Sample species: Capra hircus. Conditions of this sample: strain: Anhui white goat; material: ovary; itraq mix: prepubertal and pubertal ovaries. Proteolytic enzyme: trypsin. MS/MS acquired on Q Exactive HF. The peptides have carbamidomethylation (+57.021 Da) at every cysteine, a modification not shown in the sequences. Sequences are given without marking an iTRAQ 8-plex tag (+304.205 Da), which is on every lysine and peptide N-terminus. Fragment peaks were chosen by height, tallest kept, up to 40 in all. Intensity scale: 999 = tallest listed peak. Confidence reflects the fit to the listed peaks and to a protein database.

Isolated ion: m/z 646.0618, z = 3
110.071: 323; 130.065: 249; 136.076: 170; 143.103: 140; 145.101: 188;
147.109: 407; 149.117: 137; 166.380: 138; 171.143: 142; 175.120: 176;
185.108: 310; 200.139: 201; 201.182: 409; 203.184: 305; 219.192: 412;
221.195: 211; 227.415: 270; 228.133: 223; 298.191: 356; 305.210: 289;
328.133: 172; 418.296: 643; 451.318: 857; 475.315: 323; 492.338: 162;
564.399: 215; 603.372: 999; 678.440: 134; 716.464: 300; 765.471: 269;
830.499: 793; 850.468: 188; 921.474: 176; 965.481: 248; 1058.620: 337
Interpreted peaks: b3 (603.372) | y1 (451.318) | b5 (830.499) | b1 (418.296) | b7 (1058.620) | b2 (475.315) | b4 (716.464) | intact tag (305.210) | y4 (765.471) | internal LN (228.133) | y2 (564.399) | internal LN-CO (200.139) | y3 (678.440)
Peptide candidates:
  LGQLNIDISNIK, probability 99%
Mods: only the fixed ones
Elemental formula: C72[13C]14H150N22[15N]2O25
Theoretical neutral mass: 1935.1614 Da
Matched intensity: 51%
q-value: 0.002
Protein: glycerol kinase (LOC102184853, A0A452ESH4)
Position in protein: 75-86
Organism: Capra hircus
Measured neutral mass: 1935.164 Da
Stretches of unproven order: I6-D7